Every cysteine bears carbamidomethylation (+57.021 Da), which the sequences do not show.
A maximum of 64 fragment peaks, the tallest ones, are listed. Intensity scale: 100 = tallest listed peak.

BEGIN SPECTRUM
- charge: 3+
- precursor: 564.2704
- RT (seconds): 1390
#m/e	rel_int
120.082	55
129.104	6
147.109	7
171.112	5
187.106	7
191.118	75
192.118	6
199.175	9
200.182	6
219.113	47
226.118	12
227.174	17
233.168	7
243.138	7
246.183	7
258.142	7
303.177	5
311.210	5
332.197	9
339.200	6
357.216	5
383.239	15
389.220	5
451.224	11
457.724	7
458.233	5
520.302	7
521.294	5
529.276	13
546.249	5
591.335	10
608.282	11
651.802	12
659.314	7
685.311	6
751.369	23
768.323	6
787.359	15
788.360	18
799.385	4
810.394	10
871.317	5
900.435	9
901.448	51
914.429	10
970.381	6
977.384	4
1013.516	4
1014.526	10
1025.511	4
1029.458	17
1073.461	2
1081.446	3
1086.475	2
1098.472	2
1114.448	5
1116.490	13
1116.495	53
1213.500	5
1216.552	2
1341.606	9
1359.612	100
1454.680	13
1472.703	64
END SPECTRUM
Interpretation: AFLGSVSDYCAHHVK (secure, 99%)
PTMs: only the fixed ones | Chemical formula: C75H111N21O22S | Calculated mass: 1689.7933 Da | Explained intensity: 61% | Cleavages seen: 13 of 14 | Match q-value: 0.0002 | Species: Cicer arietinum | Residues whose order the peaks leave open: V14-K15
Matched peaks:
y2	246.183
y3	383.239
y4	520.302
y5	591.335
y6	751.369
y7	914.429
y7 2+	457.724
y8	1029.458
y9	1116.490
y10 2+	608.282
y11 2+	651.802
y12	1359.612
y13	1472.703
y14 2+	810.394
b2	219.113
b3	332.197
b4	389.220
y1-H2O	129.104
y9-H2O	1098.472
y12-H2O	1341.606
y13-H2O	1454.680
b5-H2O	458.233
a2	191.118
internal LG	171.112
internal SV	187.106
internal LGSV	357.216
imm. F	120.082

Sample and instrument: The analysed material came from Cicer arietinum. Conditions of this sample: material: seed; extract: TiO2 phosphopeptide enrichment. The digesting enzyme was trypsin. The data come from TripleTOF 6600.